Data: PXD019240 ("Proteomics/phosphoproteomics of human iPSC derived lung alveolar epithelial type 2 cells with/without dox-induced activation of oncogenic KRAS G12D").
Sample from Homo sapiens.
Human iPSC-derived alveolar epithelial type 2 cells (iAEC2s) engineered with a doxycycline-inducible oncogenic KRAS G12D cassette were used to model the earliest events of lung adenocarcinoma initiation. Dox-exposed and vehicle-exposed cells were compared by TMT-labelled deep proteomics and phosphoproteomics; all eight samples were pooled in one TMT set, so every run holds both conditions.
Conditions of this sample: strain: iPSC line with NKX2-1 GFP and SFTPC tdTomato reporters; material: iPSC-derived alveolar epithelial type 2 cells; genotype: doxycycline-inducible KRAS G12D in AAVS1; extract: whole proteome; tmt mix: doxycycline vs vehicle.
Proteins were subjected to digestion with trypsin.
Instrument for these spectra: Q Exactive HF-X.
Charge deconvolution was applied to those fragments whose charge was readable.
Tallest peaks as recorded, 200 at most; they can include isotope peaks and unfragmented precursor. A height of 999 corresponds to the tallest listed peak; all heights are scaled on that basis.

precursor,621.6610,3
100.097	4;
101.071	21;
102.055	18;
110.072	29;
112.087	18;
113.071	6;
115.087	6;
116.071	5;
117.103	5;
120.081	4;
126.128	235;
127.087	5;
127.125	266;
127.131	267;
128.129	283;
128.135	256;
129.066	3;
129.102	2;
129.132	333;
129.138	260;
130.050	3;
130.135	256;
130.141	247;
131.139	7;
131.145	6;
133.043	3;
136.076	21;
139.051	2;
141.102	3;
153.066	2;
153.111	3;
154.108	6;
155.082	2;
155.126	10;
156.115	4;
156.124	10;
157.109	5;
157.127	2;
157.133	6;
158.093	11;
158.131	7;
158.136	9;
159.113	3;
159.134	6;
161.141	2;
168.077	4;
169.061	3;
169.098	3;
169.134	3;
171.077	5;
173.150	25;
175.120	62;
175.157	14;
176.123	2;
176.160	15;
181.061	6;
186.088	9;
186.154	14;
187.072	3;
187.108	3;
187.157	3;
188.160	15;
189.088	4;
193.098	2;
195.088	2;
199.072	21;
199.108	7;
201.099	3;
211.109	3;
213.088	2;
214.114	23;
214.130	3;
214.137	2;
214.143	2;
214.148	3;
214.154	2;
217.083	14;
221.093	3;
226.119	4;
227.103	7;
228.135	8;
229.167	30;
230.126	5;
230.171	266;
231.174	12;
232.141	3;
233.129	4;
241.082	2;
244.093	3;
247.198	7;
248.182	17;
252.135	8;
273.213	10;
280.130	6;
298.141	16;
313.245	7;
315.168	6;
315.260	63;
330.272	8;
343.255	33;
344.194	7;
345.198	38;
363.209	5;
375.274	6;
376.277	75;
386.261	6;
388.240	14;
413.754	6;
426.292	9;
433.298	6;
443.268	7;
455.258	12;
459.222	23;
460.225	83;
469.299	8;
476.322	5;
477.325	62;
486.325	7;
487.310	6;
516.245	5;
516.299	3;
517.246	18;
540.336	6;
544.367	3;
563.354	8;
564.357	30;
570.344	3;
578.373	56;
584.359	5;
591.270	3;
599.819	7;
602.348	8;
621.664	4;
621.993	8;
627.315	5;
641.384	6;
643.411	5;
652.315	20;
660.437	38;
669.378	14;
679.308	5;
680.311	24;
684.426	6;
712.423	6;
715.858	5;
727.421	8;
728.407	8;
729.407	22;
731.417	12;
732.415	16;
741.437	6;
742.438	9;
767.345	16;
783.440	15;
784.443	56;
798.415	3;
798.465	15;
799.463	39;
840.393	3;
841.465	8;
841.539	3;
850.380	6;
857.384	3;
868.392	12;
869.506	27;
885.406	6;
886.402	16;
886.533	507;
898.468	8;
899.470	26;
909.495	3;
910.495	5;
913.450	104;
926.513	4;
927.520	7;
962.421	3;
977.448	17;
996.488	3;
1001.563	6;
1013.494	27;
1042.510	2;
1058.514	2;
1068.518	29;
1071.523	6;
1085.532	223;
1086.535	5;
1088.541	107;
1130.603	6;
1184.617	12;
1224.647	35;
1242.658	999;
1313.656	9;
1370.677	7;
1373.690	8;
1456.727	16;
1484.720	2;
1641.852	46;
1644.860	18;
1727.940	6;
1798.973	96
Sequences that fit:
- (tmt)-IM(ox)NEEDPEK(tmt)QR (0.90)
PTMs: a TMT 6/10/11-plex tag on the N-terminus, oxidation on M2 and a TMT 6/10/11-plex tag on K9
Error: +0.1 ppm
Bonds covered: 7 of 10
Protein: PAT complex subunit CCDC47 (CCDC47, Q96A33)
Precursor neutral mass: 1861.961 Da
Peak labels: imm Q 101.071 | imm E 102.055 | imm R-NH3 112.087 | reporter ion 126.128 | reporter ion 127.125 | reporter ion 127.131 | reporter ion 128.129 | reporter ion 128.135 | reporter ion 129.132 | reporter ion 129.138 | reporter ion 130.135 | reporter ion 130.141 | reporter ion 131.139 | reporter ion 131.145 | y1-H2O+ 157.109 | y1-NH3+ 158.093 | y1+ 175.120 | y1+ M+1 176.123 | intact tag 230.171 | intact tag M+1 231.174 | a1+ 315.260 | b1+ 343.255 | b2-CH4SO+ 426.292 | b3-CH4SO+ 540.336 | internal PEK(tmt) 584.359 | precursor+++ 621.664 | precursor+++ M+1 621.993 | y3-NH3+ 643.411 | y3+ 660.437 | b4-CH4SO+ 669.378 | internal PEK(tmt)Q 712.423 | y5-NH3+ 869.506 | y5+ 886.533 | b6-CH4SO+ 913.450 | b6+ 977.448 | y6+ 1001.563 | y7+ 1130.603 | y9+ 1373.690 | y10-CH4SO+ 1456.727